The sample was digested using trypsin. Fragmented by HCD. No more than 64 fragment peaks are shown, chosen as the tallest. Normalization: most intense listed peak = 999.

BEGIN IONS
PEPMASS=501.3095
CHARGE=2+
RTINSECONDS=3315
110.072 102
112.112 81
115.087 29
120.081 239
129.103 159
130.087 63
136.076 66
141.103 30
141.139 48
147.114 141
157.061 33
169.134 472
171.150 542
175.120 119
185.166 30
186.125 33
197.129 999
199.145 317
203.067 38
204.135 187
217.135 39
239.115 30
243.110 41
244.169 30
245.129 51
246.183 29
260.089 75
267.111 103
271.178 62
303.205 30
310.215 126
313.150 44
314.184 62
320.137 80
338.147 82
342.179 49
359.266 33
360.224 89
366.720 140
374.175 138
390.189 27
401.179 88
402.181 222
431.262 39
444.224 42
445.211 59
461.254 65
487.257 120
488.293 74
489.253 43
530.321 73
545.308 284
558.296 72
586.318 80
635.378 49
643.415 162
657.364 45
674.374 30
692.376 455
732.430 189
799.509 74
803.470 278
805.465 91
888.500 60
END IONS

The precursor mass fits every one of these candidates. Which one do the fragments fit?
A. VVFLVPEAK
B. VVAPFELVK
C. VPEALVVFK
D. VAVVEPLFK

B: VVAPFELVK.

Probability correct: 0.99
Explained peaks: y1 147.114; y2 246.183; y3 359.266; y5 635.378; y6 732.430; y6++ 366.720; y7 803.470; b2 199.145; y1-H2O 129.103; y1-NH3 130.087; a2 171.150; int PFE 374.175; int APFE 445.211; int PFEL 487.257; Imm-F 120.081